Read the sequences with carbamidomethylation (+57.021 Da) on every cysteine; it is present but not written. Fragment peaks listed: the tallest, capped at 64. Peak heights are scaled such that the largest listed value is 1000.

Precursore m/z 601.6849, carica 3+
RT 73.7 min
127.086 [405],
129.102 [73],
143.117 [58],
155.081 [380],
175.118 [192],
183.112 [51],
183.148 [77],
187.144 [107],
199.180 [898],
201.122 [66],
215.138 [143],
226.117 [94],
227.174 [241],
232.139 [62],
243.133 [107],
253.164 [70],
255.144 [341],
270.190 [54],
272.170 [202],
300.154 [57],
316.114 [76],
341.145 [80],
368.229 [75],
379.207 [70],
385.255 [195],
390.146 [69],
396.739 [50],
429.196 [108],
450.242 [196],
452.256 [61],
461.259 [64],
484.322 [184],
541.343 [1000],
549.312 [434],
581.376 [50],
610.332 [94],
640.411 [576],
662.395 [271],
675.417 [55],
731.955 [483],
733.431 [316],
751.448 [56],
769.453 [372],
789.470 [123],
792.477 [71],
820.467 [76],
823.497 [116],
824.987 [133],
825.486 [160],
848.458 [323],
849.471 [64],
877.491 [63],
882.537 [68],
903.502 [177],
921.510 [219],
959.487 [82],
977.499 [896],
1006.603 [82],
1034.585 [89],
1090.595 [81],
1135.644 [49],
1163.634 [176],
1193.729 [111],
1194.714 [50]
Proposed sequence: GPADIRPITIEVGVLPR
Assignment confidence: secure
Formula: C81H139N23O23
Error: -4.7 ppm
Matched intensity: 58%
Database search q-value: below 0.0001
Protein match: Polyribonucleotide nucleotidyltransferase (pnp, A0A0K2GJQ2)
Species: Nitrospira moscoviensis
Observed mass: 1802.033 Da
Residues the ladder does not order: G1-P2, P7-I8
Fragment ions:
  127.086 a2
  155.081 b2
  175.118 y1
  187.144 int IT-CO
  215.138 int IT
  226.117 b3
  243.133 int IE
  255.144 y2-NH3
  270.190 int IR
  272.170 y2
  300.154 int ADI
  341.145 b4
  368.229 y3-NH3
  385.255 y3
  452.256 b9-H2O^2+
  461.259 b9^2+
  484.322 y4
  541.343 y5
  610.332 b6
  640.411 y6
  675.417 y12^2+
  731.955 y13^2+
  751.448 y7-H2O
  769.453 y7
  789.470 y14^2+
  820.467 b8
  824.987 y15^2+
  825.486 y15^2+ 13C
  882.537 y8
  903.502 b9-H2O
  921.510 b9
  1006.603 a10
  1034.585 b10
  1135.644 a11
  1163.634 b11
  1193.729 y11

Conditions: The sample was obtained from Nitrospira moscoviensis. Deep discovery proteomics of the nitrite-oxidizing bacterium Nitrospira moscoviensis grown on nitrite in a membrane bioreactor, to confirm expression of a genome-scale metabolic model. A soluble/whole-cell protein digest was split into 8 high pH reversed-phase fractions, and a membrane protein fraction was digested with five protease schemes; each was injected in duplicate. Sample details: run type: fraction series; strain: M-1; genome: NZ_CP011801.1; material: cells; medium: NOB mineral salts medium with nitrite; setting: membrane bioreactor, steady state; extract: soluble protein fraction, high pH reversed-phase fractionated; fraction: high pH fraction 8. Digestion was done with trypsin. For these measurements the instrument was Q Exactive.